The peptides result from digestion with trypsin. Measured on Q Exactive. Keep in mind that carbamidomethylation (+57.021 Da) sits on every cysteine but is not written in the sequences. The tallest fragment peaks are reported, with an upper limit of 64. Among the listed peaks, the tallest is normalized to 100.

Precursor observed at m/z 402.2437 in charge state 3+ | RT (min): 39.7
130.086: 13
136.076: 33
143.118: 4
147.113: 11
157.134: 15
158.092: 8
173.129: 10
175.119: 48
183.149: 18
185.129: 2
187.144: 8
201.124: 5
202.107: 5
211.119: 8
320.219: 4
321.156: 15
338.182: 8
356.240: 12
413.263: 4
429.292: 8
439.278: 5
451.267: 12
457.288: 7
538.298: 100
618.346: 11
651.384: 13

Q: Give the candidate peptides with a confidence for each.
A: ARKTPISLYR
Certainty: 0.99

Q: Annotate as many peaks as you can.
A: 136.076 -> imm(Y), 158.092 -> y1-NH3, 173.129 -> internal IS-CO, 175.119 -> y1, 201.124 -> internal IS, 211.119 -> b2-NH3, 321.156 -> y2-NH3, 338.182 -> y2, 356.240 -> b3, 429.292 -> a4, 439.278 -> b4-H2O, 451.267 -> y3, 457.288 -> b4, 538.298 -> y4, 651.384 -> y5